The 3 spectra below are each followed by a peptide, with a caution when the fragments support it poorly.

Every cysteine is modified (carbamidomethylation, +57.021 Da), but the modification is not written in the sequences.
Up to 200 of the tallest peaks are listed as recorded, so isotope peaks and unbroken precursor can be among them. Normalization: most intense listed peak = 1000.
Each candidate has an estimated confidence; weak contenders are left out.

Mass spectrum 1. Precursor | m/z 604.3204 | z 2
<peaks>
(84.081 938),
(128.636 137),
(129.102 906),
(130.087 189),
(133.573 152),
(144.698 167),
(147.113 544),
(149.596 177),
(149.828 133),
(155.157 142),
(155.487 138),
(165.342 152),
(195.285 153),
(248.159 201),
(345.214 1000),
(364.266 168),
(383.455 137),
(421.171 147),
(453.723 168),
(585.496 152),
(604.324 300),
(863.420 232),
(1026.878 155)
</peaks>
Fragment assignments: no assignments
Leading candidate: no reliable match

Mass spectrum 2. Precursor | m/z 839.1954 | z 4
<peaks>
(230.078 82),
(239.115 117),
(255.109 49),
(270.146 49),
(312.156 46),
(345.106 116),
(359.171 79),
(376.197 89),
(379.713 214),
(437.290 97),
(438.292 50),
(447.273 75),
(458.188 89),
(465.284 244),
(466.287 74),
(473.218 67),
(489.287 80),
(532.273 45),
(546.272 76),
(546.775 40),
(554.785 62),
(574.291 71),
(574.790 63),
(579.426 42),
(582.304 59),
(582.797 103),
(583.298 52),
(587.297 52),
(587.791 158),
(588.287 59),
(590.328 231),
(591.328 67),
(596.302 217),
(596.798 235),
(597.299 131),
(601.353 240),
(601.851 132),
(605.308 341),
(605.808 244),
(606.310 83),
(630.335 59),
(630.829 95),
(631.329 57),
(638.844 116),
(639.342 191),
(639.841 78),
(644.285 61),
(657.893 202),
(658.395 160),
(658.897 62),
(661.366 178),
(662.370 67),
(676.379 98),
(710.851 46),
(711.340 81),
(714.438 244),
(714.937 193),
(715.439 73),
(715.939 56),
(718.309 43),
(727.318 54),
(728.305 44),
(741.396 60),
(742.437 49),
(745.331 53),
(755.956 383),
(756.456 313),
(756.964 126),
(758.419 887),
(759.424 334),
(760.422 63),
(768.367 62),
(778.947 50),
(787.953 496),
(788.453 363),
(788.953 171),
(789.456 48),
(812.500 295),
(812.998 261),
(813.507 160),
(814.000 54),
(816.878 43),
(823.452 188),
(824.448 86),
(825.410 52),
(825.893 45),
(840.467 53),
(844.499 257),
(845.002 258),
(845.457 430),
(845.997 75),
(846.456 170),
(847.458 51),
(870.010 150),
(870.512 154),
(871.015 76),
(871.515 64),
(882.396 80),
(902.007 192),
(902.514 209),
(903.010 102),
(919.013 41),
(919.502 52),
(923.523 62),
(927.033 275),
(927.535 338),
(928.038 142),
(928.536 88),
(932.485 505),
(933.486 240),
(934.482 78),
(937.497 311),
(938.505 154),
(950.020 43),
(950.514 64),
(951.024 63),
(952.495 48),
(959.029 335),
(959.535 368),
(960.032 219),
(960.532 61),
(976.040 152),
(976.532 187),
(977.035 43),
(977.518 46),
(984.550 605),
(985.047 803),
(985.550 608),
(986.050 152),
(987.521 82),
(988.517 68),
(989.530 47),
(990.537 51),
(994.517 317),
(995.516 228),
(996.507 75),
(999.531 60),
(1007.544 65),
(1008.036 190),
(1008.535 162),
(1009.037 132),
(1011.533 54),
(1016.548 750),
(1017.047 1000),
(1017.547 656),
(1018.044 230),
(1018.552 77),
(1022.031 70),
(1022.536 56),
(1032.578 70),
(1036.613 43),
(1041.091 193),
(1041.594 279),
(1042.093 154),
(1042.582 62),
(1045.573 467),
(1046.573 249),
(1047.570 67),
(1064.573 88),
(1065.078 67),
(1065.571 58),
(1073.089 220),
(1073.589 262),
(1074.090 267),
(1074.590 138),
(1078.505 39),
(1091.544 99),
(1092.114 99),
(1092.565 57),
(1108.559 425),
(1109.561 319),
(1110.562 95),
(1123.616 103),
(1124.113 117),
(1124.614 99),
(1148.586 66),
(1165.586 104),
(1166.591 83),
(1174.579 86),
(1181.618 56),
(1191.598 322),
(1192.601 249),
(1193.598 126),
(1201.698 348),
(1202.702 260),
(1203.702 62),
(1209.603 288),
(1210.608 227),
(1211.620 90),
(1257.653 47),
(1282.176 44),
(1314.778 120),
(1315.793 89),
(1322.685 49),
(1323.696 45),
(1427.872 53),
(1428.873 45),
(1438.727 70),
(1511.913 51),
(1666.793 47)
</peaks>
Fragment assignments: no assignments
Leading candidate: unassigned

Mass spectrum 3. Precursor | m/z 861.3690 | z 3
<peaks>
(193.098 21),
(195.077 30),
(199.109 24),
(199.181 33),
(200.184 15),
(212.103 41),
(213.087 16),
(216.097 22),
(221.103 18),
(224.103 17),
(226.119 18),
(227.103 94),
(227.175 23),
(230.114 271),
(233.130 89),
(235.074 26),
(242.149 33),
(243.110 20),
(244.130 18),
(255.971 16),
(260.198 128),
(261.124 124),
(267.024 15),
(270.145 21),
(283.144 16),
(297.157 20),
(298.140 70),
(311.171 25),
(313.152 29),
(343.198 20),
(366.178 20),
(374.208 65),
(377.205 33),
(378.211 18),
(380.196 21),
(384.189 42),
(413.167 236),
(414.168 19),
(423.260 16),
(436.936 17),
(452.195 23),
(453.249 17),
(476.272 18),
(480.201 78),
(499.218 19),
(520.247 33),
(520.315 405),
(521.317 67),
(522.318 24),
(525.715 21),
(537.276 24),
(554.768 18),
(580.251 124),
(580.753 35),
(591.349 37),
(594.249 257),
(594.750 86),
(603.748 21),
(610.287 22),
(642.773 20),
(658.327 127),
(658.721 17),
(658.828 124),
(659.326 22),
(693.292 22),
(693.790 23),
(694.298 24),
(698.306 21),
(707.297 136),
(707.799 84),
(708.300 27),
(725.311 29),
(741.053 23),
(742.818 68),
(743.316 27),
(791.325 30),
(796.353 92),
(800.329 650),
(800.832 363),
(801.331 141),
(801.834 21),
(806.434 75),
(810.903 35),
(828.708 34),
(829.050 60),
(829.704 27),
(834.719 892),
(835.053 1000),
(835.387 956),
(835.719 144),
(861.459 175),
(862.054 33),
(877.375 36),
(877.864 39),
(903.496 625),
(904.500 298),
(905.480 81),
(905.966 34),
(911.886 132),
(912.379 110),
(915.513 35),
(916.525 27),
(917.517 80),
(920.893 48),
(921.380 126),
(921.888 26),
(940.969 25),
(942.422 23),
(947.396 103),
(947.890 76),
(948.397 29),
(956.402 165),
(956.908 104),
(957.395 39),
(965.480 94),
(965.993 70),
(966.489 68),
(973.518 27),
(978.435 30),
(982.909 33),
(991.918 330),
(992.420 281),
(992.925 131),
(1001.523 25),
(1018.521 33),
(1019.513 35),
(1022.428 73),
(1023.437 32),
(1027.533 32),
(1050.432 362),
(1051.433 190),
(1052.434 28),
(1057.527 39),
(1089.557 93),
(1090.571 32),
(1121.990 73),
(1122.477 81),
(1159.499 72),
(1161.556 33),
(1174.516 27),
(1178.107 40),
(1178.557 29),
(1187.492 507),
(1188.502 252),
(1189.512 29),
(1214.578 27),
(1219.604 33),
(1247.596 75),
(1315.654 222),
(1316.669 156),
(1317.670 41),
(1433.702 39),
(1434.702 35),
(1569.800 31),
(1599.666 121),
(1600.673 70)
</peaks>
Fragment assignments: 260.198 y2, 423.260 y3, 520.315 y4, 591.349 y5, 698.306 y13^2, 480.201 b3, 921.380 b7, 1050.432 b8, 525.715 b8^2, 1187.492 b9, 594.249 b9^2, 642.773 b10^2, 707.297 b11^2, 742.818 b12^2, 1599.666 b13, 800.329 b13^2, 877.375 b15^2, 791.325 b13-18^2, 911.886 b16-98^2, 947.396 b17-98^2, 982.909 b18-98^2, 1022.428 a8, 1159.499 a9, 828.708 p-98^3, 298.140 int(PEA), 374.208 int(PYL), 413.167 int(PEAD), 708.300 int(PESQEH), 414.168 int(PEAD) 13C, 521.317 y4 13C, 522.318 y4 13C2, 594.750 b9^2 13C, 707.799 b11^2 13C, 743.316 b12^2 13C, 800.832 b13^2 13C, 801.331 b13^2 13C2, 801.834 b13^2 13C3, 829.050 p-98^3 13C, 877.864 b15^2 13C, 912.379 b16-98^2 13C, 947.890 b17-98^2 13C, 948.397 b17-98^2 13C2, 1023.437 a8 13C, 1051.433 b8 13C, 1052.434 b8 13C2, 1188.502 b9 13C, 1189.512 b9 13C2, 1600.673 b13 13C
Leading candidate: YCRPESQEHPEADPGS[Phospho]AAPYLK
Certainty: 98%
Chemical formula: C108H161N30O40PS
Share of listed intensity explained: 38%
Source protein: Signal transducer and activator of transcription 3 (STAT3, P40763)
Residues: 686-707

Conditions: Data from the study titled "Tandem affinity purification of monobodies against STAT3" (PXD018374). The sample was obtained from Homo sapiens. The experiment used Q Exactive as its mass spectrometer.